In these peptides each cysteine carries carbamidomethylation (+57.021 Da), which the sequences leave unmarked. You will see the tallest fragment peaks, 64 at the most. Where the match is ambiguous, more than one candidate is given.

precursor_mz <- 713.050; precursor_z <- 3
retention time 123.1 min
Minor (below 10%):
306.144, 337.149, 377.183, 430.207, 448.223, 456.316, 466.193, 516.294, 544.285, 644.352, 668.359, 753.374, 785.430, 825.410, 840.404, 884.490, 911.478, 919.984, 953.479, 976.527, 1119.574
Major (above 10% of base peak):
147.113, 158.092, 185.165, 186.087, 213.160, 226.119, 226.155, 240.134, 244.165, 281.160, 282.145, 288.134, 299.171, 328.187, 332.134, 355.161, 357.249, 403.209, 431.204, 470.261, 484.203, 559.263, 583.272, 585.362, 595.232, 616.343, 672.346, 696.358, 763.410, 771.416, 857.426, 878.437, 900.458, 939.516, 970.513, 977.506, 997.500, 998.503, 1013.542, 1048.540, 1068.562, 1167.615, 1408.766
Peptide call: NALPD(-h2o)HVQIVEPQEEVLPK
How sure: 85%
Modifications: dehydration on D5
Calculated mass: 2136.1215 Da
Intensity explained: 69%
Backbone bonds with an ion: 12 of 18
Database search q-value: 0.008
Order taken from the database: N1-A2, P4-V7, P12-E14
Ion assignments: 147.113 -> y1 | 158.092 -> a2 | 185.165 -> int. IV-CO | 186.087 -> b2 | 213.160 -> int. IV | 226.119 -> int. PQ | 226.155 -> y2-H2O | 244.165 -> y2 | 281.160 -> b3-H2O | 282.145 -> b3-NH3 | 299.171 -> b3 | 332.134 -> int. PD(-h2o)H | 337.149 -> int. EPQ-H2O | 355.161 -> int. EPQ | 357.249 -> y3 | 431.204 -> int. PD(-h2o)HV | 456.316 -> y4 | 470.261 -> y8^2 | 484.203 -> int. EPQE | 559.263 -> int. PD(-h2o)HVQ | 583.272 -> int. PQEEV | 585.362 -> y5 | 672.346 -> int. PD(-h2o)HVQI | 696.358 -> int. PQEEVL | 840.404 -> b8-NH3 | 857.426 -> b8 | 911.478 -> y16-NH3^2 | 919.984 -> y16^2 | 939.516 -> y8 | 953.479 -> b9-NH3 | 970.513 -> b9 | 976.527 -> y17^2 | 1068.562 -> y9 | 1167.615 -> y10 | 1408.766 -> y12

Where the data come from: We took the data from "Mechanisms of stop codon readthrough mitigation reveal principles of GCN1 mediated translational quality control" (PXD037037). Species listed for the study: Caenorhabditis elegans and Homo sapiens. Proteolysis was carried out with trypsin. These are HCD spectra acquired on Q Exactive HF.